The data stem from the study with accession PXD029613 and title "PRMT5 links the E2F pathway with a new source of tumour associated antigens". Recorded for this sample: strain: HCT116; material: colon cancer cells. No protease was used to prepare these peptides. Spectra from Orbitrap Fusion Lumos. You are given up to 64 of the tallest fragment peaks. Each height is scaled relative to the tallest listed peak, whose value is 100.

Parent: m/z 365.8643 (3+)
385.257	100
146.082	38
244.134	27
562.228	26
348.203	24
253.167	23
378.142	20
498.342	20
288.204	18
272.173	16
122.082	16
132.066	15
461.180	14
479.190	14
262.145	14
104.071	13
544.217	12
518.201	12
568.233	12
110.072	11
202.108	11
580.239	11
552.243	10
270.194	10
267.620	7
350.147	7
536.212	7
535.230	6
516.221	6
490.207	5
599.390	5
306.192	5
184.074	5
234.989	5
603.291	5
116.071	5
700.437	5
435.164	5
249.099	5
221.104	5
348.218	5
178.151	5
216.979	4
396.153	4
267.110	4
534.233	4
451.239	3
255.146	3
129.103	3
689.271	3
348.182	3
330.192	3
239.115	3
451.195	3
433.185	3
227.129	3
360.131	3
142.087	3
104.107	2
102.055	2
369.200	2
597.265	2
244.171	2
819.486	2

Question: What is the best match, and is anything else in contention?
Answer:
* EEHTTILRP 0.99

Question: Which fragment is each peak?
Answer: a1+ 102.055 | imm. H 110.072 | y1+ 116.071 | y2-NH3+ 255.146 | y2+ 272.173 | b3-H2O+ 378.142 | y3+ 385.257 | b3+ 396.153 | b4-H2O+ 479.190 | y4+ 498.342 | b5-H2O+ 580.239 | y5+ 599.390 | y6+ 700.437 | y7-H2O+ 819.486

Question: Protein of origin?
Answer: Dual specificity protein phosphatase CDC14A (CDC14A, Q9UNH5), residues 559 to 567.